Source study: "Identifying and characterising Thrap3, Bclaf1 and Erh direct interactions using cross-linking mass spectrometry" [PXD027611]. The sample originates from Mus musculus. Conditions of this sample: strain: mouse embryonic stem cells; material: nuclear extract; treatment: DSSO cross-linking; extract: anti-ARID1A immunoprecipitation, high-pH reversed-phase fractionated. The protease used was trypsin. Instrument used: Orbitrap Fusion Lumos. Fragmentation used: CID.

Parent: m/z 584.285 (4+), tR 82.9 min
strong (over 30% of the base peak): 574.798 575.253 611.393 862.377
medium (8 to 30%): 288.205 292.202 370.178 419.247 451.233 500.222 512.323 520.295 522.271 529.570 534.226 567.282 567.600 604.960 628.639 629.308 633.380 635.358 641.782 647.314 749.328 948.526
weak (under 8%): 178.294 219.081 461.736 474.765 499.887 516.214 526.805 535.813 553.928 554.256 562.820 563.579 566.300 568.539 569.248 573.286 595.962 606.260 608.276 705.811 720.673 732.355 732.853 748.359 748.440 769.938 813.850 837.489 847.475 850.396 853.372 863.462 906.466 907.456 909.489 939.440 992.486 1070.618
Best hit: IRELVPESQAYM[+15.9949]DLLAFER with a calcium ion in place of two protons (+37.947 Da); the site is not settled (high, 90%)
Neutral mass: 2333.111 Da
Peak annotations: 419.247 -> b7²⁺; 451.233 -> y3; 512.323 -> b4; 516.214 -> y8-NH3²⁺; 522.271 -> y4; 606.260 -> y9²⁺; 611.393 -> b5; 635.358 -> y5; 641.782 -> y10²⁺; 705.811 -> y11²⁺; 748.440 -> y6; 749.328 -> y12²⁺; 813.850 -> y13²⁺; 837.489 -> b7; 850.396 -> b14²⁺; 853.372 -> y14-H2O²⁺; 862.377 -> y14²⁺